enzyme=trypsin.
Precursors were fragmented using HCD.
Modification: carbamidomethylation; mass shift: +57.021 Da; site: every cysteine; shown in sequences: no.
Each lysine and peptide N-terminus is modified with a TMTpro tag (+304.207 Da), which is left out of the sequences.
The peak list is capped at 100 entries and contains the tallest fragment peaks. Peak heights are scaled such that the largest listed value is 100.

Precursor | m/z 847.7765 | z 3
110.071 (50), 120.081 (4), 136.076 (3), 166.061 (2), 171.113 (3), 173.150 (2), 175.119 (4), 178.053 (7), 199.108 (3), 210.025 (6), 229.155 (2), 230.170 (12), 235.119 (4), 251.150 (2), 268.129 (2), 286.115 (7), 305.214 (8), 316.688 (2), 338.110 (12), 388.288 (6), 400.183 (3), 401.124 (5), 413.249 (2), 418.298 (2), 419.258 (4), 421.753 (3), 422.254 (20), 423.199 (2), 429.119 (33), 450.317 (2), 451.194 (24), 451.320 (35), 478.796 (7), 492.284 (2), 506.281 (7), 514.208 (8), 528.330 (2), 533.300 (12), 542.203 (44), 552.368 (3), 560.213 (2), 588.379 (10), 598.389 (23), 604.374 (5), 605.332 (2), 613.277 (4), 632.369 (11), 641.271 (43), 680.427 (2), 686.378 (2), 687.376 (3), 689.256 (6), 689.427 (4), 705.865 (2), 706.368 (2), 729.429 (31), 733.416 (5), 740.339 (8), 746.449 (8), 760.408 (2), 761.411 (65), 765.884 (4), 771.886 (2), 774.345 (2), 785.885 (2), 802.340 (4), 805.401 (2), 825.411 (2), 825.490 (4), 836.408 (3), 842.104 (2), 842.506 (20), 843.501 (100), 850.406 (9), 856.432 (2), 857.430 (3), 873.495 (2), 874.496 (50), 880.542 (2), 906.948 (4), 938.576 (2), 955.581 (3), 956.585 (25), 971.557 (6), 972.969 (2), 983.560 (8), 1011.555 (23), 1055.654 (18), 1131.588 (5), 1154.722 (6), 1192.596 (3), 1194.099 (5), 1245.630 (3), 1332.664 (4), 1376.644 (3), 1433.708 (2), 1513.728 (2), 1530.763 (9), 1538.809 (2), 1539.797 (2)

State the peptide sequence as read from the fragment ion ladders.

Taking the precursor at m/z 847.7765 with its charge of 3+, we get a neutral mass of 2540.308 Da.

We read the y series from the C-terminus, starting from water plus a proton (19.018):
y1 451.320: +432.302 = K(+304.21)
y2 598.389: +147.069 = F
y3 729.429: +131.040 = M
y4 842.506: +113.077 = L/I
y5 971.557: +129.051 = E
y6 1131.588: +160.031 = C(+57.02)
y7 1245.630: +114.042 = N
y8 1332.664: +87.034 = S
y9 1433.708: +101.044 = T
y10 1530.763: +97.055 = P
Beyond the last y ion, up to the whole peptide (MH+): 1010.55 = residues not identified by this step

We read the b series from the N-terminus, starting from a proton (1.007):
b1 419.258: +418.251 = N with the terminal +304.21
b2 533.300: +114.042 = N
b3 632.369: +99.069 = V
b4 761.411: +129.042 = E
b5 874.496: +113.085 = L/I
b6 1011.555: +137.059 = H

Matched to NNVEIHPTSNCEIMFK, 2540.301 Da calc. Telling L from I takes more than these masses.

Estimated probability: 99%
Matched peaks:
110.071: imm. H
120.081: imm. F
171.113: int(PT-CO)
199.108: int(PT)
235.119: int(HP)
251.150: int(IH)
305.214: cleaved tag
400.183: int(PTSN)
413.249: y4-NH3²⁺
419.258: b1
423.199: int(HPTS)
451.320: y1
506.281: b6²⁺
533.300: b2
560.213: int(PTSNC)
598.389: y2
604.374: a3
605.332: b8²⁺
632.369: b3
689.256: int(PTSNCE)
705.865: b10²⁺
706.368: b10²⁺ M+1
729.429: y3
733.416: a4
761.411: b4
765.884: y10²⁺
785.885: b11²⁺
825.411: y11-H2O²⁺
825.490: y4-NH3
842.104: parent-NH3³⁺
842.506: y4
850.406: b12²⁺
874.496: b5
906.948: b13²⁺
971.557: y5
983.560: a6
1011.555: b6
1131.588: y6
1245.630: y7
1332.664: y8
1433.708: y9
1513.728: y10-NH3
1530.763: y10